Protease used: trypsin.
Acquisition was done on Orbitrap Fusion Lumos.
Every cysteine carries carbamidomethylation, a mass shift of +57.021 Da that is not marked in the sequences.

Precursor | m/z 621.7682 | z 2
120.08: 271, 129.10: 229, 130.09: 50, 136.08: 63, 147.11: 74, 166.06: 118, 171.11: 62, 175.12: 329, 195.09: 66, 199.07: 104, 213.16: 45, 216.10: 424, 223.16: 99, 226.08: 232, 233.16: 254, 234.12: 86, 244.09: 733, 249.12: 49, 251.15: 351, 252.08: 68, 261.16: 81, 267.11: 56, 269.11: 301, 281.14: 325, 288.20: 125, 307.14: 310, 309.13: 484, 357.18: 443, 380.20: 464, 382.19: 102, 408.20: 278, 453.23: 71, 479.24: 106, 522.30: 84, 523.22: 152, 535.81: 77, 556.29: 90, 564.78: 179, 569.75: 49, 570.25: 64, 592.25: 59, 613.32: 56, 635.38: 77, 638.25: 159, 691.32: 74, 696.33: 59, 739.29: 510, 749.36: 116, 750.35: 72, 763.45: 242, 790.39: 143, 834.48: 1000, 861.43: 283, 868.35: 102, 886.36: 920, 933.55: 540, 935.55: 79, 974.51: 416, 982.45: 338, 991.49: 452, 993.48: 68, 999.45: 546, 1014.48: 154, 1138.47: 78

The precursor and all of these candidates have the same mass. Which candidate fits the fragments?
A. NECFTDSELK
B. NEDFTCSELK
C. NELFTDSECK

Choice C (NELFTDSECK). How many b and y ions does each candidate match? 3 for A, 3 for B and 9 for C.

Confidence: very high, 99%
Fragment ions: F immonium 120.08, y1-H2O 129.10, y1-NH3 130.09, y1 147.11, a2 216.10, b2-H2O 226.08, b2 244.09, y2 307.14, b3 357.18, y4 523.22, y5 638.25, y6 739.29, y7-H2O 868.35, y7 886.36, y8 999.45